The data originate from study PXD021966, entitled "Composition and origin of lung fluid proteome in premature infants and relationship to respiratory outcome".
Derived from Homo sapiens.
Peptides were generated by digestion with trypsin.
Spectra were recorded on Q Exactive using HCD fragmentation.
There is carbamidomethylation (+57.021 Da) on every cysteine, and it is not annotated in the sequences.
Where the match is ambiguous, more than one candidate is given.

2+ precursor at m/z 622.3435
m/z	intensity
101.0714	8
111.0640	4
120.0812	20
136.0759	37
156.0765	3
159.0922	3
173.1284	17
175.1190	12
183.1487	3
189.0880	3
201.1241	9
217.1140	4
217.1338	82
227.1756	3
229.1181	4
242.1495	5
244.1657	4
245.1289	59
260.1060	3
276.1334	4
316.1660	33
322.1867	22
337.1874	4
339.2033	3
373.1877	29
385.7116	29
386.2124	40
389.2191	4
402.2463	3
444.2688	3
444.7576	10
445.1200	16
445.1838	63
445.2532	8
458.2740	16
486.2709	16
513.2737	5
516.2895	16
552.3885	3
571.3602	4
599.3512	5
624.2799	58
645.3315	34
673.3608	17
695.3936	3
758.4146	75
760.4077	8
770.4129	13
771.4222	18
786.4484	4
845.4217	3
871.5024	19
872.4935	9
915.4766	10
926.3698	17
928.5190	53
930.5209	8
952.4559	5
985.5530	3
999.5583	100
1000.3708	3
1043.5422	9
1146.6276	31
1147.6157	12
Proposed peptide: PFAGILENGAVR, probability 0.99
Molecular formula: C56H90N16O16; Precursor error: +0.3 ppm; Intensity explained: 55%; Bonds covered: 9 of 11; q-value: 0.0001; Source protein: Beta-2-glycoprotein 1 (APOH, P02749); Observed mass: 1242.672 Da; Specificity: one end was not made by the enzyme
Assignments:
101.0714	8	?
111.0640	4	?
120.0812	20	imm F
136.0759	37	?
156.0765	3	?
159.0922	3	?
173.1284	17	?
175.1190	12	y1
183.1487	3	?
189.0880	3	?
201.1241	9	?
217.1140	4	?
217.1338	82	a2
227.1756	3	int(IL)
229.1181	4	?
242.1495	5	int(AGI)
244.1657	4	?
245.1289	59	b2
260.1060	3	?
276.1334	4	int(FAG)
316.1660	33	b3
322.1867	22	?
337.1874	4	?
339.2033	3	?
373.1877	29	b4
385.7116	29	?
386.2124	40	?
389.2191	4	int(FAGI)
402.2463	3	y4
444.2688	3	?
444.7576	10	?
445.1200	16	?
445.1838	63	?
445.2532	8	?
458.2740	16	a5
486.2709	16	b5
513.2737	5	?
516.2895	16	y5
552.3885	3	?
571.3602	4	a6
599.3512	5	b6
624.2799	58	?
645.3315	34	y6
673.3608	17	?
695.3936	3	?
758.4146	75	y7
760.4077	8	?
770.4129	13	?
771.4222	18	?
786.4484	4	?
845.4217	3	?
871.5024	19	y8
872.4935	9	?
915.4766	10	?
926.3698	17	?
928.5190	53	y9
930.5209	8	?
952.4559	5	?
985.5530	3	?
999.5583	100	y10
1000.3708	3	?
1043.5422	9	?
1146.6276	31	y11
1147.6157	12	?